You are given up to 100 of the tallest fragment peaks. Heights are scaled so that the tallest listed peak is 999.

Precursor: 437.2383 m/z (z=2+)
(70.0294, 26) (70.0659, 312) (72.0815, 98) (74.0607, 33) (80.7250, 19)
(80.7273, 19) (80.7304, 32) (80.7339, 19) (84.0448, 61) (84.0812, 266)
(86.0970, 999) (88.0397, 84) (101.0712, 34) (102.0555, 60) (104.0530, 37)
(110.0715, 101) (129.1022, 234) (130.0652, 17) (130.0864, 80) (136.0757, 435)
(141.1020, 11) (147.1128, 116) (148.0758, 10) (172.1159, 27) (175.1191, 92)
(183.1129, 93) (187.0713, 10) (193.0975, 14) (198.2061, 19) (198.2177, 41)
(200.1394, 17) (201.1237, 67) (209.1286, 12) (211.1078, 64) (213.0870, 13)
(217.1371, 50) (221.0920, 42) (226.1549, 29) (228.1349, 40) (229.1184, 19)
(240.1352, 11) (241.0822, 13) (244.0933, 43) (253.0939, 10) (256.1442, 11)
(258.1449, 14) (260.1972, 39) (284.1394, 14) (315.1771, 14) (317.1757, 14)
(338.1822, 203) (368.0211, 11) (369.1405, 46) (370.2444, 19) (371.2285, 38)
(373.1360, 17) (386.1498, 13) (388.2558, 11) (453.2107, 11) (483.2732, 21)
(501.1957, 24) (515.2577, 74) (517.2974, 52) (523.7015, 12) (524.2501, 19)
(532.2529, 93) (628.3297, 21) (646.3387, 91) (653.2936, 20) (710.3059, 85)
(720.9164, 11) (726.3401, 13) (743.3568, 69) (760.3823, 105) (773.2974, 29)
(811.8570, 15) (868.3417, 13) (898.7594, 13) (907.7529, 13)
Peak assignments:
y1	147.1128
y2	260.1972
y3	388.2558
y4	517.2974
y5	646.3387
y6	760.3823
b2	228.1349
y1-H2O	129.1022
y1-NH3	130.0864
y3-H2O	370.2444
y3-NH3	371.2285
y5-H2O	628.3297
y6-NH3	743.3568
b2-NH3	211.1078
a2	200.1394
internal NEE	373.1360
internal NEEQ	501.1957
Imm-E-H2O	84.0448
Imm-K-NH3	84.0812
Imm-L/I	86.0970
Imm-Q	101.0712
Imm-E	102.0555
ID: LNEEQLK
Posterior probability: 99%
Precursor mass error: +1.9 ppm
Bonds covered: 6 of 6
Measured neutral mass: 872.462 Da
Residues whose order the peaks leave open: none
Likely co-fragmented peptide: YGEADYR (2+, m/z 437.19): y1 175.1191, b2 221.0920, y2 338.1822, y3 453.2107, y4 524.2501, y5 653.2936, y6 710.3059

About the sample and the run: The sample was prepared from Schistosoma mansoni. Digestion: trypsin.